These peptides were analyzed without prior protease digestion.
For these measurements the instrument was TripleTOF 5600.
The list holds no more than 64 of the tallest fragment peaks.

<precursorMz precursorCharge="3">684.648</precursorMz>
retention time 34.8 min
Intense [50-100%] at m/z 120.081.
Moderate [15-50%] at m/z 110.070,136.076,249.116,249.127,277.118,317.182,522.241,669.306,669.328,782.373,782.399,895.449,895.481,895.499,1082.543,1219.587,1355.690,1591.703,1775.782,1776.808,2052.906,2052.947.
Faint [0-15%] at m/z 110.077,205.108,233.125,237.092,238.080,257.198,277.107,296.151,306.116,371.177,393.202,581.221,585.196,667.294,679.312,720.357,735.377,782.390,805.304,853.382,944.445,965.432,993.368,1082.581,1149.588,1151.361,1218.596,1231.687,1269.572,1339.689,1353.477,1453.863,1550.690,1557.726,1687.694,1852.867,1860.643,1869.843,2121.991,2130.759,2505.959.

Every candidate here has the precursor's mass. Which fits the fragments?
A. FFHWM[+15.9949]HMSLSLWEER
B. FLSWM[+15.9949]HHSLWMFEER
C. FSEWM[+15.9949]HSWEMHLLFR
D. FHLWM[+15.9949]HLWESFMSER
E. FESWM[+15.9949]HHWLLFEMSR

Pick E, FESWM[+15.9949]HHWLLFEMSR. The b and y ion matches total 0 for A, 0 for B, 2 for C, 2 for D and 9 for E.

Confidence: 98%
Fragment annotation: 393.202: y3, 522.241: y4, 669.306: y5, 782.390: y6, 895.481: y7, 1218.596: y9, 1355.690: y10, 1775.782: y13, 277.118: b2, 669.328: y10-H2O++, 944.445: y14-NH3++, 249.127: a2, 110.070: immonium H, 120.081: immonium F, 1776.808: y13 13C